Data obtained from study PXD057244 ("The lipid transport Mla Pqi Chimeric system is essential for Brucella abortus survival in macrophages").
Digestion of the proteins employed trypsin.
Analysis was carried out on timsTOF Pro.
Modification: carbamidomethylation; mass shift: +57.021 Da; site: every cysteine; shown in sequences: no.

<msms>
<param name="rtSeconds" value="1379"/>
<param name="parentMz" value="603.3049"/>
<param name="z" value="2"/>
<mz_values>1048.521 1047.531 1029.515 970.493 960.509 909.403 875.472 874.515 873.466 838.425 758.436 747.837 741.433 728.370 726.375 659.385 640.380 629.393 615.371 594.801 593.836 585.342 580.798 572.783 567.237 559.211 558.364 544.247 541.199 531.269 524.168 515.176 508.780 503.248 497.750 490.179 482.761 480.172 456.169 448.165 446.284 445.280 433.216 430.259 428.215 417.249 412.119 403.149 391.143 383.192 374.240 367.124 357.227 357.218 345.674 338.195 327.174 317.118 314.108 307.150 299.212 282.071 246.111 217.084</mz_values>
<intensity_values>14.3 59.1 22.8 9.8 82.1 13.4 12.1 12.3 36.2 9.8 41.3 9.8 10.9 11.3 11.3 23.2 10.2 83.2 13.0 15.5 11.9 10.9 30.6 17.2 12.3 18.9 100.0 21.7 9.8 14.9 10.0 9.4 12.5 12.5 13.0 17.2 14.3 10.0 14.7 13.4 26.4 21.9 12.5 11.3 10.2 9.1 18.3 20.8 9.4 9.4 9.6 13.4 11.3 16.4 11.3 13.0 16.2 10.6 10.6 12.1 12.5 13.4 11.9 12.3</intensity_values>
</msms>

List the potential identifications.
SASSDEALANLK [firm]

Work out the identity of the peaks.
m/z 246.111: b3
m/z 357.218: y3-NH3
m/z 374.240: y3
m/z 445.280: y4
m/z 448.165: b5
m/z 558.364: y5
m/z 594.801: precursor-NH3^2+
m/z 629.393: y6
m/z 758.436: y7
m/z 873.466: y8
m/z 960.509: y9
m/z 1029.515: y10-H2O
m/z 1047.531: y10

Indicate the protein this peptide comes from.
Membrane protein (BruAb1_1322, Q57CH8), residues 96 to 107.

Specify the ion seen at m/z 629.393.
m/z 629.393 is labelled y6, which refers to the last 6 residues (ALANLK), charge 1+.

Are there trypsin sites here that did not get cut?
Missed cleavages: none.

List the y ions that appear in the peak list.
y3, y4, y5, y6, y7, y8, y9 and y10.